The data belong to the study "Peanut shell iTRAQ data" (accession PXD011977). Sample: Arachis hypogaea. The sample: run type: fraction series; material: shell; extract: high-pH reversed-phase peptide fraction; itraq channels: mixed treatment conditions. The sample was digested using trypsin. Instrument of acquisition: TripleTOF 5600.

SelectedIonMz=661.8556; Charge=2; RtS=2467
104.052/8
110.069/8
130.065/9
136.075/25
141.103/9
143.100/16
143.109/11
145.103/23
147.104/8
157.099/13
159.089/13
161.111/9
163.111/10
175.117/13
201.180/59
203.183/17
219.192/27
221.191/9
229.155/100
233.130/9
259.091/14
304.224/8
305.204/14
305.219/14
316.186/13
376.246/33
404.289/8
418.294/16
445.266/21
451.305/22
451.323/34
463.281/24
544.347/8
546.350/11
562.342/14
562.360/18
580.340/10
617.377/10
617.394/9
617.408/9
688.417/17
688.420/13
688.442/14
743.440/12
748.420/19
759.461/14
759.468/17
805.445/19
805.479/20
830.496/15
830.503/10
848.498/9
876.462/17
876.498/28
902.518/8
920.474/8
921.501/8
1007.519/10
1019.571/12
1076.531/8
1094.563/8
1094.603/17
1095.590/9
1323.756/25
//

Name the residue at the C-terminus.
Leucine or isoleucine (L/I).

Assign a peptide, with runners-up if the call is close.
[iTRAQ8plex]-ASVWGAMSPI [confident, 99%]

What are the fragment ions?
{"229.155": "y2", "376.246": "b1", "876.498": "b6", "463.281": "b2", "445.266": "b2-H2O", "805.445": "b5", "748.420": "b4", "562.342": "b3", "159.089": "W immonium", "316.186": "y3", "1007.519": "b7", "1076.531": "b8-H2O", "1094.563": "b8", "104.052": "M immonium", "544.347": "b3-H2O"}

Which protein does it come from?
Cupin type-1 domain-containing protein (Ahy_A03g010686, A0A445DN63), residues 376 to 385 (shared; other genes: 1).

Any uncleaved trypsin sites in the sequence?
Zero missed sites.